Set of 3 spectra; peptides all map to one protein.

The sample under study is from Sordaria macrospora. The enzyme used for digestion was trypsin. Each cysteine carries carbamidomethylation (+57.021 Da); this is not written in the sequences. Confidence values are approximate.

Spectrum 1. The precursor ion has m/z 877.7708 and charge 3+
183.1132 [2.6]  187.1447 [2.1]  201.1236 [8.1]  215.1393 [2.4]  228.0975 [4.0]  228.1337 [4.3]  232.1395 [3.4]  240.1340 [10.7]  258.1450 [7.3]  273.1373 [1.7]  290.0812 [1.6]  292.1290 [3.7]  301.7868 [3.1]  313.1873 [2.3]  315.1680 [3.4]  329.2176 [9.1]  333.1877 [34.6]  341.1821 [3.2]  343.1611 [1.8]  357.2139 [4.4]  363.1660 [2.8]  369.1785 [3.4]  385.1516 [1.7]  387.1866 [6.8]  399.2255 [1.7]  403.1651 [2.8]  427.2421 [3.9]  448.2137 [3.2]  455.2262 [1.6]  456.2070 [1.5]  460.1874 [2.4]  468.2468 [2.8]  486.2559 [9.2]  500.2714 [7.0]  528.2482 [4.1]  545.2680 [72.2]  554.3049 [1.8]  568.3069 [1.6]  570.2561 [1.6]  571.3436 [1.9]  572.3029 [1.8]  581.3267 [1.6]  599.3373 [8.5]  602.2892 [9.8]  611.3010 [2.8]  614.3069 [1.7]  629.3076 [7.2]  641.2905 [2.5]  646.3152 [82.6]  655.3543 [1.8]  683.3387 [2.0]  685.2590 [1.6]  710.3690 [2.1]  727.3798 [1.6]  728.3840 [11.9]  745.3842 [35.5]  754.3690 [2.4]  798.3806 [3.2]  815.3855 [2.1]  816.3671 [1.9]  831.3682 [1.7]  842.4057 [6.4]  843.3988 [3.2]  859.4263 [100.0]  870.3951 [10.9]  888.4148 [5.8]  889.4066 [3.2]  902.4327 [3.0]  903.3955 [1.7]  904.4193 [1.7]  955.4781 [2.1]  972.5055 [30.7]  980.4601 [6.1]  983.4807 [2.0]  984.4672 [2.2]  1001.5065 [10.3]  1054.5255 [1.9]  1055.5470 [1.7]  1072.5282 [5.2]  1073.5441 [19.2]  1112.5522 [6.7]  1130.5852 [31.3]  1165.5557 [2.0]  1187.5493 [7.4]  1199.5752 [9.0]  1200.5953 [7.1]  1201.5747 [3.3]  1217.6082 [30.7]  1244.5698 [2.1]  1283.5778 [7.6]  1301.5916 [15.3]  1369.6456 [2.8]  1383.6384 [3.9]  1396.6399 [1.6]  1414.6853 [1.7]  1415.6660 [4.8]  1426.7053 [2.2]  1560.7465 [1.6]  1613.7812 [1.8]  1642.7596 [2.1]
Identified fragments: 232.1395: y2, 333.1877: y3, 448.2137: y4, 545.2680: y5, 273.1373: y5(2+), 646.3152: y6, 745.3842: y7, 859.4263: y8, 972.5055: y9, 1073.5441: y10, 1130.5852: y11, 1217.6082: y12, 201.1236: b2, 258.1450: b3, 357.2139: b4, 486.2559: b5, 599.3373: b6, 728.3840: b7, 888.4148: b8, 1001.5065: b9, 1072.5282: b10, 1187.5493: b11, 1244.5698: b12, 1301.5916: b13, 1414.6853: b14, 528.2482: y5-NH3, 727.3798: y7-H2O, 842.4057: y8-NH3, 955.4781: y9-NH3, 1055.5470: y10-H2O, 1112.5522: y11-H2O, 1200.5953: y12-NH3, 1426.7053: y15-H2O, 1613.7812: y17-NH3, 183.1132: b2-H2O, 240.1340: b3-H2O, 468.2468: b5-H2O, 581.3267: b6-H2O, 710.3690: b7-H2O, 870.3951: b8-H2O, 983.4807: b9-H2O, 1054.5255: b10-H2O, 1283.5778: b13-H2O, 329.2176: a4, 571.3436: a6, 187.1447: internal-TI-CO, 215.1393: internal-TI, 228.1337: internal-IN, 290.0812: internal-EC, 315.1680: internal-NVT, 343.1611: internal-DGGL, 385.1516: internal-LEC-H2O, 387.1866: internal-TGVE, 399.2255: internal-GVEL, 403.1651: internal-LEC, 460.1874: internal-CLAD
Putative peptide: VTGVELECLADGGLSGTINVTPN[+0.9840]TGR
Assignment confidence: high, 99%

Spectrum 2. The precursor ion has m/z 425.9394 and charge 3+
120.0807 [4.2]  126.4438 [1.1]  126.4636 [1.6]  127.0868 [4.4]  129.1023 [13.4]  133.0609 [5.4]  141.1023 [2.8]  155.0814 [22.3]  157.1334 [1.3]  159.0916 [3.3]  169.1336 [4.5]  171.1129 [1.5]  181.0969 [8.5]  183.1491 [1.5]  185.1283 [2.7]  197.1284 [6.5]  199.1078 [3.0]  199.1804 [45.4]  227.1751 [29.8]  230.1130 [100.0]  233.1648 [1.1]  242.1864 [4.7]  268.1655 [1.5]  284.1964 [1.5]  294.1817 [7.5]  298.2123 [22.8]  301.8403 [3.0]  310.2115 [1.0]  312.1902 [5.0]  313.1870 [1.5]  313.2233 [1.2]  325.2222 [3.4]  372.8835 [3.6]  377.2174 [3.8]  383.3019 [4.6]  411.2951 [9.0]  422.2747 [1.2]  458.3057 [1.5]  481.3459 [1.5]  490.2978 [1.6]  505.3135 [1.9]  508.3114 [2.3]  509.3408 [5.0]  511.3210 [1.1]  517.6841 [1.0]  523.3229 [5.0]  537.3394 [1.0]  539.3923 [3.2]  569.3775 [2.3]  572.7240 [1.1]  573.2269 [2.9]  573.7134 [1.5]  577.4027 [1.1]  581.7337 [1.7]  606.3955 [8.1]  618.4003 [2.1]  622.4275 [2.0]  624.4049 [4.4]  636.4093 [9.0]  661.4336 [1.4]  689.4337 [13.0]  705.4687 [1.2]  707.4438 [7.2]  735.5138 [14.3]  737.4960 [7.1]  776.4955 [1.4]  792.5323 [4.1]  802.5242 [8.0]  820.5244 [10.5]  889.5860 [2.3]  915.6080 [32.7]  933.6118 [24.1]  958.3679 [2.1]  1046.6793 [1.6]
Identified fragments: 133.0609: y2, 230.1130: y3, 227.1751: b2, 298.2123: b3, 411.2951: b4, 539.3923: b5, 735.5138: b7, 933.6118: b9, 310.2115: b6-NH3(2+), 915.6080: b9-H2O, 458.3057: b9-H2O(2+), 199.1804: a2, 383.3019: a4, 127.0868: internal-PG-CO, 155.0814: internal-PG, 157.1334: internal-LA-CO, 169.1336: internal-PV-CO, 171.1129: internal-PT-CO, 181.0969: internal-PT-H2O, 185.1283: internal-LA, 197.1284: internal-PV, 199.1078: internal-PT, 242.1864: internal-LK, 268.1655: internal-LPG, 294.1817: internal-PVP, 312.1902: internal-PTL, 313.2233: internal-ALK, 325.2222: internal-KPV, 422.2747: internal-KPVP, 508.3114: internal-PVPTL
Putative peptide: ILALKPVPTLPGG
Assignment confidence: high, 99%

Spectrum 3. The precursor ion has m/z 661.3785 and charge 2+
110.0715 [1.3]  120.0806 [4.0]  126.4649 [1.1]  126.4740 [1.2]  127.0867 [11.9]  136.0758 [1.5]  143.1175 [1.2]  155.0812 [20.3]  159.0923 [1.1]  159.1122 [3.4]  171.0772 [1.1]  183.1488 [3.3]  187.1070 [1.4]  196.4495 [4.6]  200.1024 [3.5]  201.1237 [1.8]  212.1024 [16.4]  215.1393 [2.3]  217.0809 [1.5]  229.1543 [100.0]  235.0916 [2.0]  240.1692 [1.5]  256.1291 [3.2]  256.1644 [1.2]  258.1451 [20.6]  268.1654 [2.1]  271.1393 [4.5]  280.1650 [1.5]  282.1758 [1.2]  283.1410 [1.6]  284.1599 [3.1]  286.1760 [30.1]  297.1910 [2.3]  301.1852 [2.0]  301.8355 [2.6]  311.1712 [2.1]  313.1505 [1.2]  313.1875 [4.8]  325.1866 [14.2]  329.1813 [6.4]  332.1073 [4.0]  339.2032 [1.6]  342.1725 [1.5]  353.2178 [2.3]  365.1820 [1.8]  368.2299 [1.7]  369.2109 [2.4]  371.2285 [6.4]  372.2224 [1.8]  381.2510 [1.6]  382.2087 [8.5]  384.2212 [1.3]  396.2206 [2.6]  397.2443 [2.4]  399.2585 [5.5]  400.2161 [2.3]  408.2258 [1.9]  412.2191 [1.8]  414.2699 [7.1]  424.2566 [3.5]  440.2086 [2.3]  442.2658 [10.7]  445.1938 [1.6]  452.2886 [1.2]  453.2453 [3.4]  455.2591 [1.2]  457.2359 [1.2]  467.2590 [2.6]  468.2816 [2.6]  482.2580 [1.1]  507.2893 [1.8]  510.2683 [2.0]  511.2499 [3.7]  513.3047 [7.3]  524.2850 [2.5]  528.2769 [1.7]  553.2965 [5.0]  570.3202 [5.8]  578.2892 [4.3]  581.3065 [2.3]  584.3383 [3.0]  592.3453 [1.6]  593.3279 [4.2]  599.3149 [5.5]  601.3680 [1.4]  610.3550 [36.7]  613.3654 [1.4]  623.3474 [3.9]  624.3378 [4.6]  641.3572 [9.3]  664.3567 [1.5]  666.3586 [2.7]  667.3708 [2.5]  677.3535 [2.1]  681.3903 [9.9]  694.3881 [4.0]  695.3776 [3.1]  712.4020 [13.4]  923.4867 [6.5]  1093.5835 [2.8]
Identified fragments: 229.1543: y2, 286.1760: y3, 399.2585: y4, 513.3047: y5, 610.3550: y6, 681.3903: y7, 258.1451: b3, 371.2285: b4, 442.2658: b5, 570.3202: b6, 641.3572: b7, 712.4020: b8, 923.4867: b10, 1093.5835: b12, 268.1654: y3-H2O, 381.2510: y4-H2O, 593.3279: y6-NH3, 664.3567: y7-NH3, 353.2178: b4-H2O, 424.2566: b5-H2O, 553.2965: b6-NH3, 623.3474: b7-H2O, 624.3378: b7-NH3, 694.3881: b8-H2O, 695.3776: b8-NH3, 414.2699: a5, 613.3654: a7, 127.0867: internal-GP-CO, 155.0812: internal-GP, 200.1024: internal-AQ, 212.1024: internal-PN, 271.1393: internal-AQA, 283.1410: internal-APN, 313.1875: internal-LAQ, 325.1866: internal-PNI, 382.2087: internal-PNIG, 384.2212: internal-LAQA, 396.2206: internal-APNI
Putative peptide: SGILAQAAPNIGPL
Assignment confidence: high, 99%

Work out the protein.
Glucose-methanol-choline oxidoreductase N-terminal domain-containing protein (SMACR_06953, A0A8S8ZIQ8).

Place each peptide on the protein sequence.
VTGVELECLADGGLSGTINVTPNTGR (492-517), SGILAQAAPNIGPL (609-622), ILALKPVPTLPGG (806-818).

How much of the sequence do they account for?
The sequence coverage is 53 of 826 residues, equal to 6%.